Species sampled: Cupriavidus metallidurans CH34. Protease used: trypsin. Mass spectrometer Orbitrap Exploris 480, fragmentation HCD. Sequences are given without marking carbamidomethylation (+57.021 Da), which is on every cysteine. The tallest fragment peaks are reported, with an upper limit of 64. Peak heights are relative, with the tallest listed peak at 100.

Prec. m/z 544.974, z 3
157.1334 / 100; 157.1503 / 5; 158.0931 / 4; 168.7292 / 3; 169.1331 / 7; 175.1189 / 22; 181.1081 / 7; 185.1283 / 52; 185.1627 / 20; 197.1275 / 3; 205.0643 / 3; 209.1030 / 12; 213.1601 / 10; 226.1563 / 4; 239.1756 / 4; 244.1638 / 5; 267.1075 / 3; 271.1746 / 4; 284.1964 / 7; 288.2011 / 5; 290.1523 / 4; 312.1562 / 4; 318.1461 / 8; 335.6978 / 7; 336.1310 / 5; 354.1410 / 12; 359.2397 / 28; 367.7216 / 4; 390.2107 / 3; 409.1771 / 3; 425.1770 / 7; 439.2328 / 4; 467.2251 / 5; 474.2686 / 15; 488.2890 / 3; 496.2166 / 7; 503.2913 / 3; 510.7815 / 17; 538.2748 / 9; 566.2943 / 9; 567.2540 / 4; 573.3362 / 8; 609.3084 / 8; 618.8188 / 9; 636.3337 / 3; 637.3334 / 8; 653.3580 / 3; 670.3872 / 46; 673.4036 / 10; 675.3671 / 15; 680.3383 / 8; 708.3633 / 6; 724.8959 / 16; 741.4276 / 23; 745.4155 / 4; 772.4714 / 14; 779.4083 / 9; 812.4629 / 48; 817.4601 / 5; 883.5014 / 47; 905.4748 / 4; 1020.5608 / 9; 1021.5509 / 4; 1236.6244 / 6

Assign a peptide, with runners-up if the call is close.
ALVLSEHAAAPVDALR
How sure: confident
Other possibilities: none

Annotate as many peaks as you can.
mz,ion
175.1189,y1+
288.2011,y2+
359.2397,y3+
474.2686,y4+
573.3362,y5+
670.3872,y6+
335.6978,y6++
741.4276,y7+
812.4629,y8+
883.5014,y9+
1020.5608,y10+
510.7815,y10++
1236.6244,y12+
618.8188,y12++
675.3671,y13++
724.8959,y14++
185.1283,b2+
284.1964,b3+
158.0931,y1-NH3+
271.1746,y2-NH3+
653.3580,y6-NH3+
566.2943,y11-H2O++
157.1334,a2+
169.1331,internal-PV-CO
181.1081,internal-HA-CO
185.1627,internal-LV-CO
197.1275,internal-PV
209.1030,internal-HA
213.1601,internal-LV
267.1075,internal-EH
312.1562,internal-PVD
336.1310,internal-SEH-H2O
354.1410,internal-SEH
425.1770,internal-SEHA
467.2251,internal-LSEH

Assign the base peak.
m/z 157.1334 is a2+: the first 2 residues (AL), charge 1+, minus CO.

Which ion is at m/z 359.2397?
m/z 359.2397 is y3+: the last 3 residues (ALR), charge 1+.

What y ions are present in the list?
y1, y2, y3, y4, y5, y6, y7, y8, y9, y10, y12, y13 and y14.

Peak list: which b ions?
b2 and b3.